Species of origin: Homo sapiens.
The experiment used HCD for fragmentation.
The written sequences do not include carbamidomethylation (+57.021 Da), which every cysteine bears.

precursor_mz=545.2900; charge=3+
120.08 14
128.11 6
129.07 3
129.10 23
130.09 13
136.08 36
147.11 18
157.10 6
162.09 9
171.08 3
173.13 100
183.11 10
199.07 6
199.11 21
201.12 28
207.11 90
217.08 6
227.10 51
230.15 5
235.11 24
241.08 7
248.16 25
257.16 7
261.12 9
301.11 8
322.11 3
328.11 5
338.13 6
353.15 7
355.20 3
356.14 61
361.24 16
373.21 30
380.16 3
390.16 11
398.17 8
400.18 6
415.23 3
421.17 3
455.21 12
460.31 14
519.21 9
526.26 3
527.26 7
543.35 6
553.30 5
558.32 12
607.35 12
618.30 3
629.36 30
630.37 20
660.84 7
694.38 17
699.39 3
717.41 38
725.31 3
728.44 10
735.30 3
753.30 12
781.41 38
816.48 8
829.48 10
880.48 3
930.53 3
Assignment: TVLSESSTTVAGKPEK 0.99
Calculated monoisotopic mass: 1632.8570 Da | Error: -5.4 ppm | Cleavages seen: 9 of 15 | From protein: Spindlin interactor and repressor of chromatin-binding protein (SPINDOC, Q9BUA3) | Residues: 362-377 | Observed mass: 1632.848 Da
Marked peaks: y1 at 147.11, y3 at 373.21, y5 at 558.32, y6 at 629.36, y7 at 728.44, y8 at 829.48, y9 at 930.53, y13(2+) at 660.84, b2 at 201.12, y1-18 at 129.10, y1-17 at 130.09, y3-18 at 355.20, b2-18 at 183.11, a2 at 173.13, internal AGK at 257.16